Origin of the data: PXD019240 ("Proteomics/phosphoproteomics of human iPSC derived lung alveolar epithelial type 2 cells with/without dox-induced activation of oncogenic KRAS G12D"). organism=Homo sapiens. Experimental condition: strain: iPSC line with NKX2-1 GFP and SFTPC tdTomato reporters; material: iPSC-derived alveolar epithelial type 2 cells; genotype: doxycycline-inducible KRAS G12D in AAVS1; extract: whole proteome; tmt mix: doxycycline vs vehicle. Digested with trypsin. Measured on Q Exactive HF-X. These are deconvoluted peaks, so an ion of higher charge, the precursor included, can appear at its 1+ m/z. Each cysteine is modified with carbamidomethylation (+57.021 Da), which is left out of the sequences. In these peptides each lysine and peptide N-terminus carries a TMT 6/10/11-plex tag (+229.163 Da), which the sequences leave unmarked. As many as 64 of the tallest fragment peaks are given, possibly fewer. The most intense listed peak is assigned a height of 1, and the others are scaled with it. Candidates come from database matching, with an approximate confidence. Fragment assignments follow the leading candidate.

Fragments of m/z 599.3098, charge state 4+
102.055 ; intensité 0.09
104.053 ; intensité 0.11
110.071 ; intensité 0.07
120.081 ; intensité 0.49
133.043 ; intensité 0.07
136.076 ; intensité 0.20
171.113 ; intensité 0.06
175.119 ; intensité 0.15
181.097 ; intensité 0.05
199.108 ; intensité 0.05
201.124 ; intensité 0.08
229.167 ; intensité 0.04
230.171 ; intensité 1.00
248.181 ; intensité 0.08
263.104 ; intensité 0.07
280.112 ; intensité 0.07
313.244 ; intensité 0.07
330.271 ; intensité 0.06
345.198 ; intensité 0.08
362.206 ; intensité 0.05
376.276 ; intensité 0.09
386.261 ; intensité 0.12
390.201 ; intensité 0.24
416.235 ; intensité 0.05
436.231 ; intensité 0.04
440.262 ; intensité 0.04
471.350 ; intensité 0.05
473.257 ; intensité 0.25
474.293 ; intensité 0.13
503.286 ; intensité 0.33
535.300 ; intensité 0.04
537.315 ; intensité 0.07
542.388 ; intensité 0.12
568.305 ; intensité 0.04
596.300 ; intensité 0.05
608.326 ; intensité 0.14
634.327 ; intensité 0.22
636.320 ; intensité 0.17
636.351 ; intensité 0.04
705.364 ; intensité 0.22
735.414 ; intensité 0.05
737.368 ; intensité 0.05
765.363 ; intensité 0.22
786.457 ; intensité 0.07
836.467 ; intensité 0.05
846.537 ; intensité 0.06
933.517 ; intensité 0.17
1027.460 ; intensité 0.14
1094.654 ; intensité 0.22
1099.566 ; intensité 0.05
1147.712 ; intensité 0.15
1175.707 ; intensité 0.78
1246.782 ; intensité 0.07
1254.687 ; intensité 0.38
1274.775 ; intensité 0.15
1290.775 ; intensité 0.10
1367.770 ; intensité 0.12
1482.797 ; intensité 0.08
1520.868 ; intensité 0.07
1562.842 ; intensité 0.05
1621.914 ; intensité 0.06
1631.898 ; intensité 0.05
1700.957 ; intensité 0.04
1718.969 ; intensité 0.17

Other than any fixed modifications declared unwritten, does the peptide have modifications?
No, nothing to report.

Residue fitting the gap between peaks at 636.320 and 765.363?
Observed 129.043, residue mass 129.043, matched to glutamate (E).

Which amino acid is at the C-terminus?
R = arginine.

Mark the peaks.
y1 +R: 175.119
y5: 846.537
y6²⁺ +T: 474.293
y7 +F: 1094.654
y8 +C: 1254.687
y9 +I: 1367.770
y10 +D: 1482.797
b1 +D: 345.198
b2 +A: 416.235
b3 +G: 473.257
b4 +Y: 636.320
b5 +E: 765.363
b7 +FD: 1027.460
a4: 608.326
a5: 737.368
imm E: 102.055
imm F: 120.081
imm C(cam): 133.043
imm Y: 136.076
cleaved tag: 230.171

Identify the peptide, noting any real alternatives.
DAGYEFDICFTSVQKR - very high

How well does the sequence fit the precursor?
The calculated m/z equals 599.3096; accordingly, the error equals +0.4 ppm.